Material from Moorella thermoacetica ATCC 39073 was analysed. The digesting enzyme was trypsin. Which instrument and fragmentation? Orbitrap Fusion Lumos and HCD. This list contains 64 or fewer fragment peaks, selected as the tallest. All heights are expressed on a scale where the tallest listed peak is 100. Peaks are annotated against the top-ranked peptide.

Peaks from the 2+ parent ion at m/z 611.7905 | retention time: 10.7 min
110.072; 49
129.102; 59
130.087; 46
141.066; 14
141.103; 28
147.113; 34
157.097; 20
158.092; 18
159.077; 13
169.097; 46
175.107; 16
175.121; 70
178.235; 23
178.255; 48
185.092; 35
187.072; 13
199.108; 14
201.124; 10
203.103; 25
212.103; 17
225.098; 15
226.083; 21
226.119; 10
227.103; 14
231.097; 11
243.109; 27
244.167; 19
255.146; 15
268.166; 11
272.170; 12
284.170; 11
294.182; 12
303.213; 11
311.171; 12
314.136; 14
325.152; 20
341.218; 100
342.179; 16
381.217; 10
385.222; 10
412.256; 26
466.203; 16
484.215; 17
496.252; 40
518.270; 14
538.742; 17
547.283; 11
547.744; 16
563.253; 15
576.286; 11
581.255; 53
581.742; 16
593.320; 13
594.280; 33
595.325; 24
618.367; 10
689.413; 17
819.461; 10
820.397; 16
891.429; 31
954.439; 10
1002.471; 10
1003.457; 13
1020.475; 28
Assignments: 147.11: y1+; 294.18: y2+; 381.22: y3+; 518.27: y4+; 820.40: y7+; 891.43: y8+; 1020.48: y9+; 203.10: b2+; 538.74: b10++; 129.10: y1-H2O+; 130.09: y1-NH3+; 1002.47: y9-H2O+; 1003.46: y9-NH3+; 185.09: b2-H2O+; 314.14: b3-H2O+; 175.11: a2+; 110.07: immonium H
Peptide: TTEASNTHSFK, probability 99%
Formula: C51H79N15O20
Precursor mass error: +3.2 ppm
Bonds covered: 7 of 10
Residues whose order the peaks leave open: S5-T7